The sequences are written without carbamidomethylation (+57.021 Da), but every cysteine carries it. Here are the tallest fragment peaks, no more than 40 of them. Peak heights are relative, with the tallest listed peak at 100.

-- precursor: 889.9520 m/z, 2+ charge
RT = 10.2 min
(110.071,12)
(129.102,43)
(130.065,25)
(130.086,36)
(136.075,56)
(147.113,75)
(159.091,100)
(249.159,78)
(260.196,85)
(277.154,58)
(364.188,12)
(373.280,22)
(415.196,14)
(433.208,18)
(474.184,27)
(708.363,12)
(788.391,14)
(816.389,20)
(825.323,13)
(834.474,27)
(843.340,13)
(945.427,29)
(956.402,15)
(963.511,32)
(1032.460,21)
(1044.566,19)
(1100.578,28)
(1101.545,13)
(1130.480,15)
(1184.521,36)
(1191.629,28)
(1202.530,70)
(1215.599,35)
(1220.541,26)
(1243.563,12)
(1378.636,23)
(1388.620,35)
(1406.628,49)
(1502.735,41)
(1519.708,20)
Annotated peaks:
m/z 147.11: y1
m/z 260.20: y2
m/z 373.28: y3
m/z 834.47: y7
m/z 963.51: y8
m/z 1100.58: y9
m/z 1215.60: y10
m/z 708.36: y12^2
m/z 1502.74: y13
m/z 277.15: b2
m/z 364.19: b3
m/z 816.39: b7
m/z 945.43: b8
m/z 1032.46: b9
m/z 1220.54: b11
m/z 1406.63: b12
m/z 1519.71: b13
m/z 129.10: y1-H2O
m/z 130.09: y1-NH3
m/z 433.21: b4-H2O
m/z 1202.53: b11-H2O
m/z 1388.62: b12-H2O
m/z 249.16: a2
m/z 788.39: a7
m/z 110.07: H immonium
m/z 136.08: Y immonium
m/z 159.09: W immonium
Top candidate: LYSSIDHESSTWIIK - almost certain
PTMs: none
Calculated monoisotopic mass: 1777.8887 Da
Precursor error: +0.4 ppm
Explained intensity: 81%
Backbone bonds with an ion: 11 of 14
Measured neutral mass: 1777.889 Da

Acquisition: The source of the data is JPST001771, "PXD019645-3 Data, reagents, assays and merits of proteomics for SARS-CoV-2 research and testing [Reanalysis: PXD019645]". Sample conditions: material: cells. Protein digestion was performed with trypsin. The instrument used was Orbitrap Fusion Lumos.